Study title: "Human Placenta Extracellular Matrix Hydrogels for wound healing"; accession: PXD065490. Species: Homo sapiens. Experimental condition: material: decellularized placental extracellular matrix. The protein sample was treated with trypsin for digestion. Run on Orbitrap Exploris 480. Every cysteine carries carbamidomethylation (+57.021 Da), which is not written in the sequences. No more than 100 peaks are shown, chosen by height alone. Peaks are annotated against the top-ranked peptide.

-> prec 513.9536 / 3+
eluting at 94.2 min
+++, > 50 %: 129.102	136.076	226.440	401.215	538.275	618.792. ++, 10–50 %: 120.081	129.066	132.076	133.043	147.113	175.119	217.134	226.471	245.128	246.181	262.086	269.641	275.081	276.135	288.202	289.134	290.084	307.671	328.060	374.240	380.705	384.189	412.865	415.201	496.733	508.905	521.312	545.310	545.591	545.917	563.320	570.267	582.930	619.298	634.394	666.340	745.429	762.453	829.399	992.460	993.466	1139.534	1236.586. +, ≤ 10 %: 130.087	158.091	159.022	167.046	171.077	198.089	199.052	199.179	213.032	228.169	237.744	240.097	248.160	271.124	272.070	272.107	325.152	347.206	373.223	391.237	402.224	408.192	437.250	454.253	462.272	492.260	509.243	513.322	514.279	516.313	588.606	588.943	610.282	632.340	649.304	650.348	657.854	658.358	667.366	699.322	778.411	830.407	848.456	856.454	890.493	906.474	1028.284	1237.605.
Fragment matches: 147.113 y1 +K, 246.181 y2 +V, 374.240 y4 +GA, 521.312 y5 +F, 634.394 y6 +I, 762.453 y7 +Q, 228.169 b2 +KV, 391.237 b3 +Y, 462.272 b4 +A, 563.320 b5 +T, 650.348 b6 +S, 778.411 b7 +Q, 906.474 b8 +Q, 129.102 y1-H2O, 130.087 y1-NH3, 745.429 y7-NH3, 437.250 y8-NH3^2, 373.223 b3-H2O, 545.310 b5-H2O, 632.340 b6-H2O, 380.705 b7-H2O^2, 276.135 int(FGA), 120.081 F immonium, 136.076 Y immonium
Likeliest peptide: KVYATSQQIFGAVK, 99%
PTMs: none; Explained intensity: 28%; Bond coverage: 11 of 13; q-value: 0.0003; Source protein: MICOS complex subunit MIC27 (APOOL, Q6UXV4); Protein positions: 167-180; Protein's organism: Homo sapiens